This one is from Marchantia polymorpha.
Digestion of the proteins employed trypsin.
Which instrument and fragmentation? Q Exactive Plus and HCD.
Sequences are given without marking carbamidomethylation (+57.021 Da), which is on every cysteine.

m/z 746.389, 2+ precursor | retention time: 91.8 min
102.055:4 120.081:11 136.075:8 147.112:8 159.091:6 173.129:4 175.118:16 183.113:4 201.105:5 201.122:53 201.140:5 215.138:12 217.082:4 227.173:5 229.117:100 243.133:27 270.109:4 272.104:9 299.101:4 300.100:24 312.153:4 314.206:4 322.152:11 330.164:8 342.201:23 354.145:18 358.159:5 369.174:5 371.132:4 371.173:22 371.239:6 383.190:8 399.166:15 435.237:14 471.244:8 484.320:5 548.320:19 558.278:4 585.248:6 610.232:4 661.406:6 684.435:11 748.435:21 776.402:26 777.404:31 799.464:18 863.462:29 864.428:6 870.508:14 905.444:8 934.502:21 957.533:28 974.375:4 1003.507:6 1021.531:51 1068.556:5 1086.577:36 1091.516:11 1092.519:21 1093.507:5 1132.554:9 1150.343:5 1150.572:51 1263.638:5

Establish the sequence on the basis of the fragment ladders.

Charge 2+ and m/z 746.389 put the neutral mass of the precursor at 1490.763 Da.

y ladder (C-terminus first), start = water + proton (19.018):
y1 175.118: +156.100 = R
y2 322.152: +147.034 = M(+15.99)
y3 435.237: +113.085 = L/I
y4 548.320: +113.083 = L/I
y5 661.406: +113.086 = L/I
y6 748.435: +87.029 = S
y7 863.462: +115.027 = D
y8 934.502: +71.040 = A
y9 1021.531: +87.029 = S
y10 1150.572: +129.041 = E
Whole peptide (MH+) minus the last y ion: 341.20 = residues not identified by this step

With a proton (1.007) as the starting point, the b ladder from the N-terminus reads:
b2 229.117: +228.110 = a gap consistent with D + L/I, or E + V, or M + P
b3 342.201: +113.084 = L/I
b4 471.244: +129.043 = E
b5 558.278: +87.034 = S

What the steps support is <228.110>LESADSLLLM[Oxidation]R; they leave the rest open. L stands for leucine or isoleucine, which have the same mass.

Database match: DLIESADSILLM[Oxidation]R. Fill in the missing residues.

Gap 228.110 -> DL (228.111)
Total: 1490.765 Da calculated, 1490.763 Da from the precursor.

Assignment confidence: 99%
Interpreted peaks: 175.118: y(1) | 322.152: y(2) | 435.237: y(3) | 548.320: y(4) | 661.406: y(5) | 748.435: y(6) | 863.462: y(7) | 934.502: y(8) | 1021.531: y(9) | 1150.572: y(10) | 229.117: b(2) | 342.201: b(3) | 471.244: b(4) | 558.278: b(5) | 371.239: y(3)-CH4SO | 484.320: y(4)-CH4SO | 684.435: y(6)-CH4SO | 799.464: y(7)-CH4SO | 957.533: y(9)-CH4SO | 1086.577: y(10)-CH4SO | 1132.554: y(10)-H2O | 201.122: a(2) | 314.206: a(3) | 215.138: int. IE-CO | 217.082: int. ES | 227.173: int. LI | 243.133: int. IE | 312.153: int. IES-H2O | 330.164: int. IES | 102.055: imm E